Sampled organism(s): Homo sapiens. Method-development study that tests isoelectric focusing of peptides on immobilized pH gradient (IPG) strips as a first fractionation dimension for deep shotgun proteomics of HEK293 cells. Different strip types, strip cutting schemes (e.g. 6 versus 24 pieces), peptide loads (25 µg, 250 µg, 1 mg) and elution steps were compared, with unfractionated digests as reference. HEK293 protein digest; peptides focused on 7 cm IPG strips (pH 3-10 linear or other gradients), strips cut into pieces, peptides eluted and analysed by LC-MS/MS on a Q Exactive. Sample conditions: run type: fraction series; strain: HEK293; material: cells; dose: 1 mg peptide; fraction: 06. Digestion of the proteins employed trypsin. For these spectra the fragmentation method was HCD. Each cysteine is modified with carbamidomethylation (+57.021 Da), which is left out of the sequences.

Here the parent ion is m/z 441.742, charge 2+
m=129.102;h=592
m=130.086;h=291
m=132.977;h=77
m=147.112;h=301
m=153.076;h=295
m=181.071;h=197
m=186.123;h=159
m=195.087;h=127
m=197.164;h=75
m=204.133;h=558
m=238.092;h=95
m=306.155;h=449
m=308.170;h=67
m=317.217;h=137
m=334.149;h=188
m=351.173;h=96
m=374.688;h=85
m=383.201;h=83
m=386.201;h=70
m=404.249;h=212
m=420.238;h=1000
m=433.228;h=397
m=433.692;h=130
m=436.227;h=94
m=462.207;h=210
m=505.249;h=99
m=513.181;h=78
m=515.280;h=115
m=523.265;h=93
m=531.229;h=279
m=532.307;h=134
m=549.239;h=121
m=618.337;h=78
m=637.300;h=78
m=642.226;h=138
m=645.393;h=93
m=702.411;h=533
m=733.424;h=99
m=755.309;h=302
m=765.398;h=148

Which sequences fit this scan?
(+43.01)-HGLQSLGK
Estimated probability: 0.99

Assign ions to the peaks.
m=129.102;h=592 [y1-H2O]
m=130.086;h=291 [y1-NH3]
m=132.977;h=77 [none]
m=147.112;h=301 [y1]
m=153.076;h=295 [a1]
m=181.071;h=197 [b1]
m=186.123;h=159 [y2-H2O]
m=195.087;h=127 [none]
m=197.164;h=75 [none]
m=204.133;h=558 [y2]
m=238.092;h=95 [b2]
m=306.155;h=449 [none]
m=308.170;h=67 [none]
m=317.217;h=137 [y3]
m=334.149;h=188 [none]
m=351.173;h=96 [b3]
m=374.688;h=85 [none]
m=383.201;h=83 [none]
m=386.201;h=70 [internal-GLQS]
m=404.249;h=212 [y4]
m=420.238;h=1000 [none]
m=433.228;h=397 [prec-NH3²⁺]
m=433.692;h=130 [none]
m=436.227;h=94 [none]
m=462.207;h=210 [b4-NH3]
m=505.249;h=99 [none]
m=513.181;h=78 [none]
m=515.280;h=115 [y5-NH3]
m=523.265;h=93 [none]
m=531.229;h=279 [none]
m=532.307;h=134 [y5]
m=549.239;h=121 [b5-NH3]
m=618.337;h=78 [none]
m=637.300;h=78 [none]
m=642.226;h=138 [none]
m=645.393;h=93 [y6]
m=702.411;h=533 [y7]
m=733.424;h=99 [none]
m=755.309;h=302 [none]
m=765.398;h=148 [none]